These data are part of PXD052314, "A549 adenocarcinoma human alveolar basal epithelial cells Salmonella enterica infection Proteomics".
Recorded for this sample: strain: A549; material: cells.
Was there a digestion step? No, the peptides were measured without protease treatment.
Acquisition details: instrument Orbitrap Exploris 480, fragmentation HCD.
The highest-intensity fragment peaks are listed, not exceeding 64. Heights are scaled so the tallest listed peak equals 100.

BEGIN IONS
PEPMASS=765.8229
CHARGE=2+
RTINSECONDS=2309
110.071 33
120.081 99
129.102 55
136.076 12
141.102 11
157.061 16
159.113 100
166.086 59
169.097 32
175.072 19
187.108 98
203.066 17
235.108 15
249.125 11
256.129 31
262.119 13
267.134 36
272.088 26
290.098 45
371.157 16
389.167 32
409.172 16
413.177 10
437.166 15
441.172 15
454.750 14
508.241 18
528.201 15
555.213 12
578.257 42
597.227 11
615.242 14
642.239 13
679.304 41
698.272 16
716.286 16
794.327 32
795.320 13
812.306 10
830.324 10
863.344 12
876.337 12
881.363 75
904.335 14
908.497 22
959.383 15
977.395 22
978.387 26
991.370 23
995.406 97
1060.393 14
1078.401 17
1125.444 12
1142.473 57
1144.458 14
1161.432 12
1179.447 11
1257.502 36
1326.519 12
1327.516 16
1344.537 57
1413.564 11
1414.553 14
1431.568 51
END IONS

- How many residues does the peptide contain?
  Peptide length = 14 residues.

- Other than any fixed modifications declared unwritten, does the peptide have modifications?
  No, none.

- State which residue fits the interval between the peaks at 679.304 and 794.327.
  Observed 115.023, residue mass 115.027, matched to aspartate (D).

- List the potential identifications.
  VSSDFNSDTHSSTF
Est. probability: 0.99

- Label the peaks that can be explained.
  a(2) 159.113, imm. F 120.081, b(2) 187.108, y(9) 995.406, y(8) 881.363, y(1) 166.086, y(12) 1344.537, y(10) 1142.473, y(13) 1431.568, int SSD 290.098, y(5) 578.257, y(6) 679.304, y(2) 267.134, y(11) 1257.502, imm. H 110.071, b(2)-H2O 169.097, b(4) 389.167, y(7) 794.327, b(3)-H2O 256.129, y(9)-NH3 978.387, int SSD-H2O 272.088, y(9)-H2O 977.395, int SS 175.072, int SD 203.066, int SS-H2O 157.061, y(13)^2+ 716.286, b(4)-H2O 371.157, y(12)-NH3 1327.516, int SSDF 437.166, int SDTH 441.172, int FN 262.119, y(10)-NH3 1125.444, y(12)-H2O 1326.519, y(13)-H2O 1413.564, y(2)-H2O 249.125, int THSS 413.177

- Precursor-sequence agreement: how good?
  The calculated m/z equals 765.8208; accordingly, the error equals +2.8 ppm.

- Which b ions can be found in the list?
  b2 and b4.